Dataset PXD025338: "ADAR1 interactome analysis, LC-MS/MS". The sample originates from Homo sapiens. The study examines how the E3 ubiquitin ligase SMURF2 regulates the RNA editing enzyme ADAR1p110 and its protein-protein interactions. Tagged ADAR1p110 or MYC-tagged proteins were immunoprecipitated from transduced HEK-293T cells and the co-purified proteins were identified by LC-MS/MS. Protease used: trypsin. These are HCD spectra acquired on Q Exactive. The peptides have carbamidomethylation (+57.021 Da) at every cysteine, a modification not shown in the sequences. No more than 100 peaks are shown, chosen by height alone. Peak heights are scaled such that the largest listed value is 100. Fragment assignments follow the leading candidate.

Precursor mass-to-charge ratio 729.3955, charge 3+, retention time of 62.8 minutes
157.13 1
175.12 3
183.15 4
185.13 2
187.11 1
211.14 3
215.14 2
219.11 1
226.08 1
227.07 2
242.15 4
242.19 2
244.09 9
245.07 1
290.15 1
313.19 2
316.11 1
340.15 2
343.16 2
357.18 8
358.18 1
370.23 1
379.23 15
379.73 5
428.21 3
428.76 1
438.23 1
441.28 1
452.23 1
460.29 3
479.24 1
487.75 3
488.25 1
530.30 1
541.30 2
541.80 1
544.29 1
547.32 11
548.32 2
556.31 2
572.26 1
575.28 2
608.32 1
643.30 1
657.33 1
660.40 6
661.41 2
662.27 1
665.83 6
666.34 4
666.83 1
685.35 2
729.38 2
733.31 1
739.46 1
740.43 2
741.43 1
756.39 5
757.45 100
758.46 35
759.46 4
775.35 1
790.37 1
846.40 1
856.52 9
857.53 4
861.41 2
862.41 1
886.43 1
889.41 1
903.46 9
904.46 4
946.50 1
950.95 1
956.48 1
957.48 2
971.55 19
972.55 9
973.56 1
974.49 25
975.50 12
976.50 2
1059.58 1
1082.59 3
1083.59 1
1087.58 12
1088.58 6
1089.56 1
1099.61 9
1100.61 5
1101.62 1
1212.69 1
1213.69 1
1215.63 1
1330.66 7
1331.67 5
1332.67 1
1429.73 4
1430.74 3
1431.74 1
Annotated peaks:
| m/z | ion |
|---|---|
| 175.12 | y1 +R |
| 460.29 | y4 +SVV |
| 547.32 | y5 +S |
| 660.40 | y6 +L |
| 757.45 | y7 +P |
| 379.23 | y7^2+ |
| 856.52 | y8 +V |
| 428.76 | y8^2+ |
| 971.55 | y9 +D |
| 1099.61 | y10 +Q |
| 1212.69 | y11 +L |
| 242.19 | b2 +IK |
| 441.28 | b4 +AQ |
| 556.31 | b5 +D |
| 685.35 | b6 +E |
| 756.39 | b7 +A |
| 903.46 | b8 +F |
| 452.23 | b8^2+ |
| 974.49 | b9 +A |
| 487.75 | b9^2+ |
| 1087.58 | b10 +L |
| 544.29 | b10^2+ |
| 1215.63 | b11 +Q |
| 608.32 | b11^2+ |
| 1330.66 | b12 +D |
| 665.83 | b12^2+ |
| 1429.73 | b13 +V |
| 530.30 | y5-NH3 |
| 740.43 | y7-NH3 |
| 370.23 | y7-H2O^2+ |
| 1082.59 | y10-NH3 |
| 541.30 | y10-H2O^2+ |
| 886.43 | b8-NH3 |
| 956.48 | b9-H2O |
| 479.24 | b9-NH3^2+ |
| 657.33 | b12-NH3^2+ |
| 946.50 | a9 |
| 1059.58 | a10 |
| 157.13 | int AL-CO |
| 183.15 | int PL-CO |
| 185.13 | int AL |
| 187.11 | int SV |
| 211.14 | int PL |
| 219.11 | int AF |
| 242.15 | int LQ |
| 244.09 | int QD |
| 290.15 | int AFA |
| 313.19 | int ALQ |
| 316.11 | int DEA |
| 343.16 | int QDV |
| 357.18 | int LQD |
| 358.18 | int LQD isotope |
| 379.73 | y7^2+ isotope |
| 488.25 | b9^2+ isotope |
| 541.80 | y10-H2O^2+ isotope |
| 548.32 | y5 isotope |
| 661.41 | y6 isotope |
| 666.34 | b12^2+ isotope |
| 666.83 | b12^2+ 2nd isotope |
| 741.43 | y7-NH3 isotope |
| 758.46 | y7 isotope |
| 759.46 | y7 2nd isotope |
| 857.53 | y8 isotope |
| 904.46 | b8 isotope |
| 972.55 | y9 isotope |
| 973.56 | y9 2nd isotope |
| 975.50 | b9 isotope |
| 976.50 | b9 2nd isotope |
| 1083.59 | y10-NH3 isotope |
| 1088.58 | b10 isotope |
| 1100.61 | y10 isotope |
| 1101.62 | y10 2nd isotope |
| 1213.69 | y11 isotope |
| 1331.67 | b12 isotope |
| 1332.67 | b12 2nd isotope |
| 1430.74 | b13 isotope |
| 1431.74 | b13 2nd isotope |
Best candidate: IKAQDEAFALQDVPLSSVVR
Posterior probability: 0.99
PTMs: none; Monoisotopic mass: 2185.1743 Da; Precursor mass error: -4.4 ppm; Explained intensity: 93%; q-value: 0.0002; From protein: Large ribosomal subunit protein uL11m (MRPL11, Q9Y3B7); Protein positions: 123-142; Taxon: Homo sapiens; Order not fixed by the main ion series: I1-K2, A3-Q4, S17-V19